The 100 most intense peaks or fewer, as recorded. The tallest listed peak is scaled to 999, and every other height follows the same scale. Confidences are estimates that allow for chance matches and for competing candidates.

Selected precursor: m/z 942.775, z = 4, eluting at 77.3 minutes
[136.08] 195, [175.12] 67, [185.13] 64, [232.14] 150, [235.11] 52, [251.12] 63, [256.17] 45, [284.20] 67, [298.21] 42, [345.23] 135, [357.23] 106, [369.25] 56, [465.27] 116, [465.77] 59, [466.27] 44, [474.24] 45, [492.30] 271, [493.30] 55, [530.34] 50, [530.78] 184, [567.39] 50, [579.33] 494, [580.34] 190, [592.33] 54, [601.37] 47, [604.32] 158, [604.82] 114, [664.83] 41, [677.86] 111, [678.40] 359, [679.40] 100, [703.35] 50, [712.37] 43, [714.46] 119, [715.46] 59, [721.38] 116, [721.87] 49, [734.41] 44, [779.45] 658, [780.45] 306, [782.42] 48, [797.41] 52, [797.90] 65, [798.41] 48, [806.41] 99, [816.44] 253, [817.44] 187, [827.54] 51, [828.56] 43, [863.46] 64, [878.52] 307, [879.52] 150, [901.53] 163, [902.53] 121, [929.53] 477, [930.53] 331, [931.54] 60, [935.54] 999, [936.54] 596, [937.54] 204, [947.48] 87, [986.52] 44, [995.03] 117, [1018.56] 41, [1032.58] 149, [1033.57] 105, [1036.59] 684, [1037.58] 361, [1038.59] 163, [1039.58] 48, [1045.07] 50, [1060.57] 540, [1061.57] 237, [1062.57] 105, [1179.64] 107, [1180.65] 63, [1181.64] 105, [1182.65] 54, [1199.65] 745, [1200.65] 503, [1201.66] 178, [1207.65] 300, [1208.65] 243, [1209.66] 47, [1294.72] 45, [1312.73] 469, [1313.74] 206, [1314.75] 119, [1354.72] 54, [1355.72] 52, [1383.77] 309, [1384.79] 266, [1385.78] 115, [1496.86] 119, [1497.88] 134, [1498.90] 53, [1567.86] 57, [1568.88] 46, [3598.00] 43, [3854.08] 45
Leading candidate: ISRPFSAGIMFFSSTLFVVLALAIYTGVTVSFLGR (confidence 99%)
PTMs: none; Chemical formula: C180H279N41O45S; Share of listed intensity explained: 87%; Backbone bonds with an ion: 22 of 34; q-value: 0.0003; From protein: Lens fiber membrane intrinsic protein (LIM2, P55344); Protein positions: 95-129; Protein's organism: Homo sapiens
Peaks accounted for: 136.08 (Imm-Y); 175.12 (y1); 185.13 (internal-LA); 232.14 (y2); 235.11 (internal-FS); 256.17 (internal-ALA); 284.20 (internal-VLA); 298.21 (internal-LAL); 345.23 (y3); 357.23 (b3); 369.25 (internal-LALA); 465.27 (b9^2); 465.77 (b9^2 13C); 466.27 (b9^2 13C2); 492.30 (y4); 530.78 (b10^2); 579.33 (y5); 580.34 (y5 13C); 604.32 (b11^2); 604.82 (b11^2 13C); 677.86 (b12^2); 678.40 (y6); 712.37 (b13-H2O^2); 721.38 (b13^2); 721.87 (b13^2 13C); 779.45 (y7); 780.45 (y7 13C); 806.41 (b15-H2O^2); 816.44 (b8); 817.44 (b8 13C); 878.52 (y8); 879.52 (y8 13C); 901.53 (a9); 902.53 (a9 13C); 929.53 (b9); 930.53 (b9 13C); 931.54 (y18-NH3^2); 935.54 (y9); 936.54 (y9 13C); 937.54 (y9 13C2); 986.52 (b18-NH3^2); 995.03 (b18^2); 1018.56 (y10-H2O); 1032.58 (a10); 1036.59 (y10); 1037.58 (y10 13C); 1038.59 (y10 13C2); 1060.57 (b10); 1061.57 (b10 13C); 1062.57 (b10 13C2); 1179.64 (a11); 1180.65 (a11 13C); 1181.64 (y11-H2O); 1182.65 (y11-H2O 13C); 1199.65 (y11); 1200.65 (y11 13C); 1201.66 (y11 13C2); 1207.65 (b11); 1208.65 (b11 13C); 1209.66 (b11 13C2); 1294.72 (y12-H2O); 1312.73 (y12); 1313.74 (y12 13C); 1314.75 (y12 13C2); 1354.72 (b12); 1355.72 (b12 13C); 1383.77 (y13); 1496.86 (y14)

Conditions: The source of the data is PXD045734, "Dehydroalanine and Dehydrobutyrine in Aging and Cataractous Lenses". Sampled organism(s): Homo sapiens. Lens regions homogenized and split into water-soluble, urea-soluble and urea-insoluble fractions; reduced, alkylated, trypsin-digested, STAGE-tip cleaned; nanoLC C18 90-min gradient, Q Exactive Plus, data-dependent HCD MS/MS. Sample details: material: lens fiber cells; extract: urea-insoluble fraction. Cleaved with trypsin. Dissociation method: HCD.